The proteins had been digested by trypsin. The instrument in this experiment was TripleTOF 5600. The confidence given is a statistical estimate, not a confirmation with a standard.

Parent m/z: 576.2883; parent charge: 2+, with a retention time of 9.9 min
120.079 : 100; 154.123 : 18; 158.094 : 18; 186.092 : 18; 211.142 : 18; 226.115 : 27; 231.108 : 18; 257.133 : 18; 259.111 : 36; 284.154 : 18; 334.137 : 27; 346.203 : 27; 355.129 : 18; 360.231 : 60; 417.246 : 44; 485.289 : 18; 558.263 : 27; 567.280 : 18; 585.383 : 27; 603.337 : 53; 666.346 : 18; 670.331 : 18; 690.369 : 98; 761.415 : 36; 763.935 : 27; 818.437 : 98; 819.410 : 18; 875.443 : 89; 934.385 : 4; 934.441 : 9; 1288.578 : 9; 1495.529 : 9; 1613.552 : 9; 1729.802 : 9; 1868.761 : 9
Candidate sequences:
  [Acetyl]-SFGGASSVAAGAK (99%)
Modified residues: acetylation on the N-terminus
Formula: C49H78N14O18
Calculated mass: 1150.5619 Da
Cleavages seen: 8 of 12
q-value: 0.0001
Observed mass: 1150.562 Da
Residues whose order the peaks leave open: S1-F2, S7-V8, A10-G11, A12-K13
Ions assigned: 120.079 = immonium F, 690.369 = y(8), 818.437 = y(10), 875.443 = y(11), 603.337 = y(7), 417.246 = y(5), 761.415 = y(9), 259.111 = b(2)-H2O, 346.203 = y(4), 334.137 = b(3), 567.280 = precursor-H2O²⁺, 934.441 = b(11)